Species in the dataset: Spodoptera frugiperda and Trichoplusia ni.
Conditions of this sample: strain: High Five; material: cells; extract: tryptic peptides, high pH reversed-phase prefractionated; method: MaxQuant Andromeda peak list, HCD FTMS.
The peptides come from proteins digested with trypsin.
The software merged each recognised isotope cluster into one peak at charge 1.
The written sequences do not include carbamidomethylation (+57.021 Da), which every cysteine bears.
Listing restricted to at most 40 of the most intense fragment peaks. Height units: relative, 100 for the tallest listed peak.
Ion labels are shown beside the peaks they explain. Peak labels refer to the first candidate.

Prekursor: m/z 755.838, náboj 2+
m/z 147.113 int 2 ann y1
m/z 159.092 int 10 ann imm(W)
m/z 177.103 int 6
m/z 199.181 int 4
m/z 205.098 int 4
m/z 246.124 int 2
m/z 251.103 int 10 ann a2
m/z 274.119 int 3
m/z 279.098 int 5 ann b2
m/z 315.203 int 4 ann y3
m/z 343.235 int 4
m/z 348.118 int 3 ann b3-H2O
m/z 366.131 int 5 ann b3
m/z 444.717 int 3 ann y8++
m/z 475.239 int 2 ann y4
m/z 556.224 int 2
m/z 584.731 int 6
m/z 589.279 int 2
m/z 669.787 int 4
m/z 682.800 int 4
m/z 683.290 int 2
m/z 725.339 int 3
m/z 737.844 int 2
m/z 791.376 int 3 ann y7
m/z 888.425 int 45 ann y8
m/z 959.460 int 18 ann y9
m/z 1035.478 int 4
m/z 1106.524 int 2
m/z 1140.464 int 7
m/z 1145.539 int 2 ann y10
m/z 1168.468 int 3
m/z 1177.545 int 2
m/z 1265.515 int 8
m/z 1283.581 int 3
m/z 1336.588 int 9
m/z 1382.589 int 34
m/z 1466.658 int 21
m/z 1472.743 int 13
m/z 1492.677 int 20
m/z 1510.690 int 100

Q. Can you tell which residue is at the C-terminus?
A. K, lysine.

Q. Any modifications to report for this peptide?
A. Nope.

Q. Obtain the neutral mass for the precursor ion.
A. First m/z − 1.00728, then × 2: 1509.661 Da.

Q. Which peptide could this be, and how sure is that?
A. DYSWAPSQTCPAK (prob. 99%)

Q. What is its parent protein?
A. Dual specificity protein kinase Ttk (LOC113494617, A0A7E5VKL5, Trichoplusia ni), residues 101 to 113.